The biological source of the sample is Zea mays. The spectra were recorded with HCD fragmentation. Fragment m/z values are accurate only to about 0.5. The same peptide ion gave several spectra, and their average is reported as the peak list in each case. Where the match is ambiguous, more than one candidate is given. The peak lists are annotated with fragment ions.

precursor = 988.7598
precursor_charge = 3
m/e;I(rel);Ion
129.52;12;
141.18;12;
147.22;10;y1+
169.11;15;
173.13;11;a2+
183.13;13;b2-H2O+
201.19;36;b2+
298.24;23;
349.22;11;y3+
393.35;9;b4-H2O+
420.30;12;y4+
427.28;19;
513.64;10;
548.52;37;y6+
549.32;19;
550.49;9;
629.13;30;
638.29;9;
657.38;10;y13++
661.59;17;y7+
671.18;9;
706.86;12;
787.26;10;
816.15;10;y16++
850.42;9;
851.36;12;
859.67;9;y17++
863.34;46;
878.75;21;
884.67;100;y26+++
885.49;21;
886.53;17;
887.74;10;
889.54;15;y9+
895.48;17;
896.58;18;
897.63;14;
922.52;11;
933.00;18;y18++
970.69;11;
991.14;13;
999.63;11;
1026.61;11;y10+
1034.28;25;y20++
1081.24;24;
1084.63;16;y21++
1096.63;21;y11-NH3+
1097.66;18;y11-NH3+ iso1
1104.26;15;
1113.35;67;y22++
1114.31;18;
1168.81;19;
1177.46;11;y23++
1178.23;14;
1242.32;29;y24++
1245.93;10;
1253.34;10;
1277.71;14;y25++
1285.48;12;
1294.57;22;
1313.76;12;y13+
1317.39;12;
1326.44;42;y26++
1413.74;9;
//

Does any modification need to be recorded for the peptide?
Yes: oxidation on M12.

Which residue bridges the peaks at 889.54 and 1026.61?
Difference 137.07, in line with histidine (H) (residue mass 137.06).

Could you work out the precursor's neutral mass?
Taking the proton mass 1.00728 off the m/z and then multiplying by 3 gives 2963.258 Da.

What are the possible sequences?
EALPAEEGTSDM[Oxidation]STSEAESHNNIGAASDK, probability 0.99

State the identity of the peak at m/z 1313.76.
The ion at m/z 1313.76 is y13+, corresponding to the last 13 residues (AESHNNIGAASDK), charge 1+.

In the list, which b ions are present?
b2.

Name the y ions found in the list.
y1, y3, y4, y6, y7, y9, y10, y13, y16, y17, y18, y20, y21, y22, y23, y24, y25 and y26.

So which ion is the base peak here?
m/z 884.67: y26+++, the last 26 residues (PAEEGTSDMSTSEAESHNNIGAASDK), charge 3+.